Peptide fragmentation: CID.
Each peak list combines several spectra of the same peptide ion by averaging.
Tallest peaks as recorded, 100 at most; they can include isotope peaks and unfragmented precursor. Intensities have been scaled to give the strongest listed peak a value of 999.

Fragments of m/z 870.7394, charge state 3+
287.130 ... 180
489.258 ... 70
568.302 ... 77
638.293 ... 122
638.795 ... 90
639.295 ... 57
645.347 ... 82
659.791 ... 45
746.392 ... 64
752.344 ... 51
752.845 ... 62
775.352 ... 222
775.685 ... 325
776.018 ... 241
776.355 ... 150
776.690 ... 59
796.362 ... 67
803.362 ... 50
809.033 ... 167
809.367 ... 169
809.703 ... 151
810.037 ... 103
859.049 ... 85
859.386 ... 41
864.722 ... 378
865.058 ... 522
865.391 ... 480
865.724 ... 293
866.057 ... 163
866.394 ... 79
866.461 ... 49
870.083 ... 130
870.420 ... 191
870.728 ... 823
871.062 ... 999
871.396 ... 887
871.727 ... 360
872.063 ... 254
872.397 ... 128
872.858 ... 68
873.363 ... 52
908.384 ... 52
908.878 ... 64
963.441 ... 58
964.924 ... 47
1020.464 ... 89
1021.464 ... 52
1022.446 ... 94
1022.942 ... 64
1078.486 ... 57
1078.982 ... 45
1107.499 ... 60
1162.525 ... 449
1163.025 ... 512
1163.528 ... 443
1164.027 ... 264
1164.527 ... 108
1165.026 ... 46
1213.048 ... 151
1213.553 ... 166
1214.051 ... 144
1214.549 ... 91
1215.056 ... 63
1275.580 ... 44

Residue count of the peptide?
Peptide length = 27 residues.

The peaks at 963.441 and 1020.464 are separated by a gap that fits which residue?
Between the peaks lies a gap of 57.023, matching glycine (G), for which the residue mass is 57.021.

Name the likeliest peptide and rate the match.
GQTPALNLAGHC[Carbamidomethyl]DPASGGC[Carbamidomethyl]TGVGADVK (confidence 0.99)

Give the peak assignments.
y5 (489.258) | y7 +GV (645.347) | y8 +T (746.392) | y10 +GC[Carbamidomethyl] (963.441) | y11 +G (1020.464) | y12 +S (1107.499) | y14 +PA (1275.580) | y14++ (638.293) | y18++ (872.858) | y19++ +A (908.384) | y20++ +L (964.924) | y22++ +LN (1078.486) | y24++ +PA (1162.525) | y24+++ (775.352) | y25++ +T (1213.048) | y25+++ (809.033) | b3 +GQT (287.130) | b6 +PAL (568.302) | b9 +NLA (866.461) | b15++ (752.344) | b13-NH3++ (659.791) | p-H2O+++ (864.722) | p+++ (870.728) | y14++ 13C (638.795) | y14++ 13C2 (639.295) | b15++ 13C (752.845) | y24+++ 13C (775.685) | y24+++ 13C2 (776.018) | y24+++ 13C3 (776.355) | y25+++ 13C (809.367) | y25+++ 13C2 (809.703) | y25+++ 13C3 (810.037) | p-H2O+++ 13C (865.058) | p-H2O+++ 13C2 (865.391) | p-H2O+++ 13C3 (865.724) | p+++ 13C (871.062) | p+++ 13C2 (871.396) | p+++ 13C3 (871.727) | y18++ 13C (873.363) | y19++ 13C (908.878) | y11 13C (1021.464) | y22++ 13C (1078.982) | y24++ 13C (1163.025) | y24++ 13C2 (1163.528) | y24++ 13C3 (1164.027) | y25++ 13C (1213.553) | y25++ 13C2 (1214.051) | y25++ 13C3 (1214.549)